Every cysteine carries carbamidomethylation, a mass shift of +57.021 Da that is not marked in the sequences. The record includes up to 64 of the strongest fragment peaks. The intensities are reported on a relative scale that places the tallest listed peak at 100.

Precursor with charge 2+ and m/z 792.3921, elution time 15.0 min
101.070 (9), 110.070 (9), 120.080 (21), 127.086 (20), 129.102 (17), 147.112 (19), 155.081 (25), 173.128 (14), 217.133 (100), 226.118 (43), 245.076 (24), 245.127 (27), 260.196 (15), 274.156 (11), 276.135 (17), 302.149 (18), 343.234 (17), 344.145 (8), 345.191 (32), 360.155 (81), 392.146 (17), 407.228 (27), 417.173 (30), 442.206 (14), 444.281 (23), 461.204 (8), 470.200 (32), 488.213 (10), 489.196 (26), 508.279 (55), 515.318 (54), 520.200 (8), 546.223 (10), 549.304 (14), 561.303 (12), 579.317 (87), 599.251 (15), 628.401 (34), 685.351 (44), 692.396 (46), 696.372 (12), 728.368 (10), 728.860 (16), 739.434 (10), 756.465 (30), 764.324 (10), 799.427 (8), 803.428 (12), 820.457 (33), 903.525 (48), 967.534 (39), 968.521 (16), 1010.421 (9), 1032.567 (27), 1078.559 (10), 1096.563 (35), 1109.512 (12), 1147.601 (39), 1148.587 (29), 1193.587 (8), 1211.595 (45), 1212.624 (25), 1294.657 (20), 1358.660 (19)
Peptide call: AGPFDEFQIATM(ox)LK (99%)
Mass error: -0.3 ppm
Explained intensity: 68%
Bond coverage: 12 of 13
Measured neutral mass: 1582.770 Da
Order not fixed by the main ion series: A1-G2
Fragment matches: {"a2": 101.07, "imm(F)": 120.08, "y1-H2O": 129.10, "y1": 147.11, "b3": 226.12, "y2": 260.20, "internal-GPF": 302.15, "y3-CH4SO": 343.23, "internal-PFD": 360.16, "internal-FDE": 392.15, "y3": 407.23, "internal-GPFD": 417.17, "y4-CH4SO": 444.28, "b5-H2O": 470.20, "b5": 488.21, "internal-PFDE": 489.20, "y4": 508.28, "y5-CH4SO": 515.32, "internal-DEFQ": 520.20, "y5-H2O": 561.30, "y5": 579.32, "b6-H2O": 599.25, "y6-CH4SO": 628.40, "y6": 692.40, "y12^2": 728.37, "y7-CH4SO": 756.47, "b7": 764.32, "y7-NH3": 803.43, "y7": 820.46, "y8-CH4SO": 903.53, "y8": 967.53, "y9-CH4SO": 1032.57, "y9-H2O": 1078.56, "y9": 1096.56, "y10-CH4SO": 1147.60, "y10-H2O": 1193.59, "y10": 1211.60, "y11-CH4SO": 1294.66, "y11": 1358.66}

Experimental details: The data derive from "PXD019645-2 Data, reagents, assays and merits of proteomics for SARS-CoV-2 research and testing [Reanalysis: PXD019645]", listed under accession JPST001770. The enzyme used for digestion was trypsin. These spectra were measured on Orbitrap Fusion Lumos.